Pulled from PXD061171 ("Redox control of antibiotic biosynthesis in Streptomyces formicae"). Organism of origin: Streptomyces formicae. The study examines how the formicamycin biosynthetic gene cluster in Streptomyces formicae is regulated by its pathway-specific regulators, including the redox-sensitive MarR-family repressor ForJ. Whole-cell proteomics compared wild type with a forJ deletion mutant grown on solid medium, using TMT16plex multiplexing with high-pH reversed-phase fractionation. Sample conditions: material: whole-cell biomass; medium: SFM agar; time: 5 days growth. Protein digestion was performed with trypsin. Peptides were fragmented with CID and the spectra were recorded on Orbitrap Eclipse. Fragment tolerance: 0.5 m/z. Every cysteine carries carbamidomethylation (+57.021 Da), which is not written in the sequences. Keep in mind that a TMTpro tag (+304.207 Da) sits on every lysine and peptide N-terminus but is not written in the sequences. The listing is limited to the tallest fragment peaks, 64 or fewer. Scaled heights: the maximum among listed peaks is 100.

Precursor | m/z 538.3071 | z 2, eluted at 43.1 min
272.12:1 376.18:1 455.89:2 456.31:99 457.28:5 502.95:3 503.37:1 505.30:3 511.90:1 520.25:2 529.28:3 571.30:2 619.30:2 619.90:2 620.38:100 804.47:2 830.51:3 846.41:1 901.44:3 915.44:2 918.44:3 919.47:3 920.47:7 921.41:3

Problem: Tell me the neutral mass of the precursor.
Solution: It is 1074.600 Da, since (m/z − 1.00728) × 2 gives that value.

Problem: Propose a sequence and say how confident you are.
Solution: AEDPIAR
How sure: high

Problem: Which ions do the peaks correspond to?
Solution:
456.31  y4
457.28  y4 M+1
505.30  b2
529.28  p-18(2+)
571.30  y5
620.38  b3
830.51  b5
901.44  b6

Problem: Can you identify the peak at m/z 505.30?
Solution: m/z 505.30 represents b2, namely the first 2 residues (AE), charge 1+.